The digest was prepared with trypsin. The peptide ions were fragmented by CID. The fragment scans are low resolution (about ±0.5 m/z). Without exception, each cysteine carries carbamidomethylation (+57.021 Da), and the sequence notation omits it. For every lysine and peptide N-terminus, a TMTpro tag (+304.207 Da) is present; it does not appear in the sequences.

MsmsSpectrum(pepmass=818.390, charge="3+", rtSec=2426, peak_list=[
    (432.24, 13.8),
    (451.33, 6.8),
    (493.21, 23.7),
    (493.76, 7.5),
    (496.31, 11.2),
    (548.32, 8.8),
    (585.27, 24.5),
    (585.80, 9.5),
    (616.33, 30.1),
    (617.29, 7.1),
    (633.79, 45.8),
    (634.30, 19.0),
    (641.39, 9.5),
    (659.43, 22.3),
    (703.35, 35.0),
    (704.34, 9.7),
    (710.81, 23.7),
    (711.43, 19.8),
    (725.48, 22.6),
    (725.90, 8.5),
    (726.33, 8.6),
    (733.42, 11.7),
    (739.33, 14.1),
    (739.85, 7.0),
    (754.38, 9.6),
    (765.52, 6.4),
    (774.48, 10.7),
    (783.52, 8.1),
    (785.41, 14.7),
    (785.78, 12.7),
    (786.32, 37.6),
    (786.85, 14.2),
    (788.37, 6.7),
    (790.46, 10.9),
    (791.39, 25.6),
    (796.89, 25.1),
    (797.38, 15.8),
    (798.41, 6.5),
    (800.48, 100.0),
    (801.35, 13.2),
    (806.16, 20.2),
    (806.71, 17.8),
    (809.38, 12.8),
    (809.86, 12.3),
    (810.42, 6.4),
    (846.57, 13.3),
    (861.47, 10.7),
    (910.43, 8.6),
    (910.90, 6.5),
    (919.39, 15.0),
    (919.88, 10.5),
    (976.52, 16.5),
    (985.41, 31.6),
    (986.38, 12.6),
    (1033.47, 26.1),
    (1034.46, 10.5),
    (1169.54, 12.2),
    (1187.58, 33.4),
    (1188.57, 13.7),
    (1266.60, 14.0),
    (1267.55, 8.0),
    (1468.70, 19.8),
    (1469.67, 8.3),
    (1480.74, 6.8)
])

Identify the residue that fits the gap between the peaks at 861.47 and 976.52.
Spacing 115.05 -> aspartate (D), residue mass 115.03.

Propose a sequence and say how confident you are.
GWGQQDGPGPPSPGQSPSPCR
Confidence: 99%

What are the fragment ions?
432.24 y3; 493.21 y9++; 548.32 b2; 585.27 y11++; 616.33 y5; 617.29 y5 isotope; 633.79 y12++; 703.35 y6; 704.34 y6 isotope; 710.81 y14++; 725.90 b12-H2O++; 733.42 b4; 739.33 y15++; 774.48 b13-H2O++; 783.52 b13++; 796.89 y16++; 861.47 b5; 910.43 b16-H2O++; 919.39 b16++; 976.52 b6; 985.41 y9; 986.38 y9 isotope; 1033.47 b7; 1034.46 b7 isotope; 1169.54 y11; 1187.58 b9; 1188.57 b9 isotope; 1266.60 y12; 1267.55 y12 isotope; 1468.70 b12; 1469.67 b12 isotope

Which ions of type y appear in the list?
y3, y5, y6, y9, y11, y12, y14, y15 and y16.

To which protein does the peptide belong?
Capping protein, Arp2/3 and myosin-I linker protein 2 (CARMIL2, Q6F5E8), residues 1304 to 1324.

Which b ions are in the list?
b2, b4, b5, b6, b7, b9, b12, b13 and b16.

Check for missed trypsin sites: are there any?
Missed sites: 0.